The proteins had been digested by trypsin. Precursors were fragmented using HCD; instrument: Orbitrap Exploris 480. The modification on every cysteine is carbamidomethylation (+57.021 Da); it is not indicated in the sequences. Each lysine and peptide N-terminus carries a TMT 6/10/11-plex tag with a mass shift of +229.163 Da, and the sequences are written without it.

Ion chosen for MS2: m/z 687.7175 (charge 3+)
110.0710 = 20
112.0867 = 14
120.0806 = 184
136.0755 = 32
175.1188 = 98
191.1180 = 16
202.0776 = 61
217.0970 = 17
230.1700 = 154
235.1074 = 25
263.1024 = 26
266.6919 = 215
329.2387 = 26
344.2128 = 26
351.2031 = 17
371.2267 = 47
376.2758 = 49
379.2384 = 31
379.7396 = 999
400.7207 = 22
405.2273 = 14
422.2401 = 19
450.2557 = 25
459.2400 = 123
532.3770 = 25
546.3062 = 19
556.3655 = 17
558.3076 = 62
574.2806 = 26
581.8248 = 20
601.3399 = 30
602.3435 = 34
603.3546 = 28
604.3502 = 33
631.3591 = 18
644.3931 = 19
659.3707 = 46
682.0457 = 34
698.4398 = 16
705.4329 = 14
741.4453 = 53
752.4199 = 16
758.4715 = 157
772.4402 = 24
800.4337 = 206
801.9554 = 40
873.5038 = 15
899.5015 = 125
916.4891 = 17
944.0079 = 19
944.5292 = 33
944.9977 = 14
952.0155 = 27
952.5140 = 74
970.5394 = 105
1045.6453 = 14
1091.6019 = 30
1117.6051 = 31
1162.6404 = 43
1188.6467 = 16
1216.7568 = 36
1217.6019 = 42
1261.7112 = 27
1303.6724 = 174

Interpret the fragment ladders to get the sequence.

Precursor: m/z 687.7175; charge: 3+; neutral mass: 2060.131 Da.

y series, C-terminal residue first, counted from water plus a proton (19.018):
y1 175.1188: +156.1010 = R
y2 532.3770: +357.2582 = K(+229.16)
y4 758.4715: +226.0945 = a mass that would fit E + P
y5 873.5038: +115.0323 = D
y6 944.5292: +71.0254 = A
y7 1091.6019: +147.0727 = F
y8 1162.6404: +71.0385 = A
y9 1261.7112: +99.0708 = V
Intact peptide (MH+) less the final y ion: 799.43 = a stretch that the mass alone does not identify

Series: b; read from: N-terminus; start: a proton (1.007):
b1 344.2128: +343.2055 = N with the terminal +229.16
b2 459.2400: +115.0272 = D
b3 558.3076: +99.0676 = V
b5 800.4337: +242.1261 = a mass that would fit E + L/I
b6 899.5015: +99.0678 = V
b7 970.5394: +71.0379 = A
b8 1117.6051: +147.0657 = F
b9 1188.6467: +71.0416 = A
b10 1303.6724: +115.0257 = D

Combined: NDV[gap 242.1261]VAFAD[gap 226.0945]KR. These steps give only the mass of each gap.

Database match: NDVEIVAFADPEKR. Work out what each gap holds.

242.1261 = EI (calculated 242.127)
226.0945 = PE (calculated 226.095)
Total: 2060.131 Da calculated, 2060.131 Da from the precursor.

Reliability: 0.99
Fragment annotation:
y4++: 379.7396
y2++: 266.6919
b5: 800.4337
immonium F: 120.0806
b10: 1303.6724
y4: 758.4715
tag ion: 230.1700
b6: 899.5015
b2: 459.2400
b7: 970.5394
y1: 175.1188
b3: 558.3076
y4-NH3: 741.4453
y4-NH3++: 371.2267
y8: 1162.6404
y12++: 801.9554
prec-NH3+++: 682.0457
y6: 944.5292
b8: 1117.6051
y7: 1091.6019
y9: 1261.7112
b1: 344.2128
y2: 532.3770
a5: 772.4402
y8++: 581.8248
b13++: 944.0079
y7++: 546.3062
y3-NH3: 644.3931
y9++: 631.3591
b9: 1188.6467
y11++: 752.4199
y5: 873.5038
immonium R-NH3: 112.0867